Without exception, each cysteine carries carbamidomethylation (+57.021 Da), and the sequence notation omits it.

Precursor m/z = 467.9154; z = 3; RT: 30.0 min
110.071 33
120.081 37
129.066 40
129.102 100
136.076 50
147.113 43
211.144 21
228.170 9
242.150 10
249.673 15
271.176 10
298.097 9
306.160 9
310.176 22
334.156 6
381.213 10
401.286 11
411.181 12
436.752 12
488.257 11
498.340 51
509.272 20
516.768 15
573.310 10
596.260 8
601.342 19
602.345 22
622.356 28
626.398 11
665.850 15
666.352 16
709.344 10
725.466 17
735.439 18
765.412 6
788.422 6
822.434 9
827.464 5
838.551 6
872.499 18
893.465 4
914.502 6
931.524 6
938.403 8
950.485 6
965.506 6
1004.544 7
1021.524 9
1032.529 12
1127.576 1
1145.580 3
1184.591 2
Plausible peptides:
1) AGGALCHILGAAYK: 99%
Modified residues: only the fixed ones; Chemical formula: C62H100N18O17S; Calculated monoisotopic mass: 1400.7235 Da; Mass error: +0.7 ppm; Intensity explained: 61%; Bond coverage: 12 of 13; Source protein: SWI/SNF complex subunit SMARCC1 (SMARCC1, Q92922); Taxon: Homo sapiens; Order not fixed by the main ion series: G3-A4
Peak identities:
* 110.071 = imm. H
* 129.066 = b(2)
* 129.102 = y(1)-H2O
* 136.076 = imm. Y
* 147.113 = y(1)
* 242.150 = internal GAL
* 298.097 = internal CH
* 310.176 = y(2)
* 334.156 = b(7)++
* 381.213 = y(3)
* 411.181 = internal LCH
* 436.752 = y(8)++
* 509.272 = y(5)
* 516.768 = y(9)++
* 573.310 = y(10)++
* 622.356 = y(6)
* 665.850 = y(13)++
* 666.352 = y(13)++ iso1
* 735.439 = y(7)
* 872.499 = y(8)
* 893.465 = b(9)
* 950.485 = b(10)
* 1021.524 = b(11)
* 1032.529 = y(9)

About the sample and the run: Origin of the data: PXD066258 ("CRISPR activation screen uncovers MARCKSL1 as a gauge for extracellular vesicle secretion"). Derived from Homo sapiens. Digestion was done with trypsin. Acquired with HCD fragmentation.